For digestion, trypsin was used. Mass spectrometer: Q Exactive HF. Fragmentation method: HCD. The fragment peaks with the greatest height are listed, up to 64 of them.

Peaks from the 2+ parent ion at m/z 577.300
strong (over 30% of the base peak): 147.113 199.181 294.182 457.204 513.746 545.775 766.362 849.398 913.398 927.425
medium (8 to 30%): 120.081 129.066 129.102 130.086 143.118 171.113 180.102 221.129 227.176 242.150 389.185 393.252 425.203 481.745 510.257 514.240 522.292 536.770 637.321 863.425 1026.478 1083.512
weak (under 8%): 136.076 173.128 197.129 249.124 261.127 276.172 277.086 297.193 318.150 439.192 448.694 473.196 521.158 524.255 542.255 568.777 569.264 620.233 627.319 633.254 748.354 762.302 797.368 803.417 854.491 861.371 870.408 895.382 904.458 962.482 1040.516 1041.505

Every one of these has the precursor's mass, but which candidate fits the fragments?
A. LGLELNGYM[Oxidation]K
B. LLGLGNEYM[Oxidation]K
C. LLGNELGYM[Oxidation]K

C, i.e. LLGNELGYM[Oxidation]K.

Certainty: 99%
Interpreted peaks:
y1-H2O: 129.102
y1-NH3: 130.086
Y immonium: 136.076
y1: 147.113
a2: 199.181
b2: 227.176
y3: 457.204
b5-NH3: 510.257
y4: 514.240
y5: 627.319
y8-CH4SO: 863.425
y7: 870.408
y8: 927.425
y9: 1040.516
Probable co-eluting peptide: AGLM[Oxidation]EDEVFK, charge 2, m/z 577.77; its peaks: b2 129.066, b3 242.150, y2 294.182, b4 389.185, y3 393.252, y4 522.292, b6 633.254, y5 637.321, b7 762.302, y6 766.362, b8 861.371, y7 913.398, y8 1026.478, y9 1083.512